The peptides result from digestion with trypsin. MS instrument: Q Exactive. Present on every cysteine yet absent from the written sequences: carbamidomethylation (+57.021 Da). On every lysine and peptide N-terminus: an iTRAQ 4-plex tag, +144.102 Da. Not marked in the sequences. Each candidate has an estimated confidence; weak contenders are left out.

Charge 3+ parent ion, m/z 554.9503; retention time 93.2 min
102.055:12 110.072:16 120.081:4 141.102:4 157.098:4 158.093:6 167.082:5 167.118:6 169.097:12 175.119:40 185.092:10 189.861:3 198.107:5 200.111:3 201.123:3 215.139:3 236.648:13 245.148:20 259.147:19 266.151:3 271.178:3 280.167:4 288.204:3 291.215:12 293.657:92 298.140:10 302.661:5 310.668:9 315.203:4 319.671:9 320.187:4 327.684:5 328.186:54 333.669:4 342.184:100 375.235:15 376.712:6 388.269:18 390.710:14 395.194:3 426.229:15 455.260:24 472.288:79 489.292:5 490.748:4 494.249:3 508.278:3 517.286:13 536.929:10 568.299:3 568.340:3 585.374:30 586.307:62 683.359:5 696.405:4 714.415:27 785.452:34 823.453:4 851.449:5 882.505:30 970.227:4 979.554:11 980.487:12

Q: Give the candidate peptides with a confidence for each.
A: RSES(ph)PPAELPSLR (confidence 99%)

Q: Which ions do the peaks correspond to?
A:
mz,ion
175.119,y1
288.204,y2
375.235,y3
472.288,y4
236.648,y4^2
585.374,y5
714.415,y6
785.452,y7
882.505,y8
979.554,y9
517.286,b3
259.147,b3^2
158.093,y1-17
271.178,y2-17
455.260,y4-17
568.340,y5-17
696.405,y6-18
586.307,b4-98
293.657,b4-98^2
683.359,b5-98
342.184,b5-98^2
390.710,b6-98^2
851.449,b7-98
426.229,b7-98^2
980.487,b8-98
490.748,b8-98^2
489.292,a3
141.102,PA-28 internal
157.098,PS-28 internal
167.082,PS-18 internal
169.097,PA internal
185.092,PS internal
201.123,SL internal
266.151,PPA internal
298.140,PAE internal
395.194,PPAE internal
508.278,PPAEL internal
102.055,Imm-E